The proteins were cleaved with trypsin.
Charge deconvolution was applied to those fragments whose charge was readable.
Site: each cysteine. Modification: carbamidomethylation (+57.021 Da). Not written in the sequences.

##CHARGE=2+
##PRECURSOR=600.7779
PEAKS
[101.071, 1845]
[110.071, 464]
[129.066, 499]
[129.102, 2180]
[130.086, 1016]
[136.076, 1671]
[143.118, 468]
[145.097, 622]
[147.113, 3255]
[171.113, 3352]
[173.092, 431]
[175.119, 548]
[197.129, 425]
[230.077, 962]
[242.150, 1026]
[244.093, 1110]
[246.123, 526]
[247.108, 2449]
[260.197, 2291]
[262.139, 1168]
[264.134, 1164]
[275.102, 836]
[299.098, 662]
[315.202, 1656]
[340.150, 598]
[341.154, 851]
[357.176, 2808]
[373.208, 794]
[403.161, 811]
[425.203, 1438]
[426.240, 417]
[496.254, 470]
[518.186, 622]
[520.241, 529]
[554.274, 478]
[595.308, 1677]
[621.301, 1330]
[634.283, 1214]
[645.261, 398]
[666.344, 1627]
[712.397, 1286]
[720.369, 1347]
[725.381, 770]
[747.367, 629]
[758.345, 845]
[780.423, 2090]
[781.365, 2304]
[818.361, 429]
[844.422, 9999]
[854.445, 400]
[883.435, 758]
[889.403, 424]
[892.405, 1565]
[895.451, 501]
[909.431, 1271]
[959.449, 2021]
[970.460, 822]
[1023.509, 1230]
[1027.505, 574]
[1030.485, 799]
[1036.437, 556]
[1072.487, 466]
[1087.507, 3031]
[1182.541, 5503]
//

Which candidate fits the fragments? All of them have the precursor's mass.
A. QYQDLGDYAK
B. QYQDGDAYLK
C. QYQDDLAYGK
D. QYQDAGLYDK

Candidate D, QYQDAGLYDK.

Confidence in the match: firm
Interpreted peaks:
| m/z | ion |
|---|---|
| 147.113 | y1 |
| 262.139 | y2 |
| 425.203 | y3 |
| 595.308 | y5 |
| 666.344 | y6 |
| 781.365 | y7 |
| 909.431 | y8 |
| 1072.487 | y9 |
| 129.102 | y1-H2O |
| 130.086 | y1-NH3 |
| 892.405 | y8-NH3 |
| 275.102 | b2-NH3 |
| 403.161 | b3-NH3 |
| 518.186 | b4-NH3 |
| 645.261 | b6-H2O |
| 758.345 | b7-H2O |
| 1036.437 | b9-H2O |
| 101.071 | a1 |
| 264.134 | a2 |
| 242.150 | int. AGL |
| 244.093 | int. DAG |
| 357.176 | int. DAGL |
| 136.076 | immonium Y |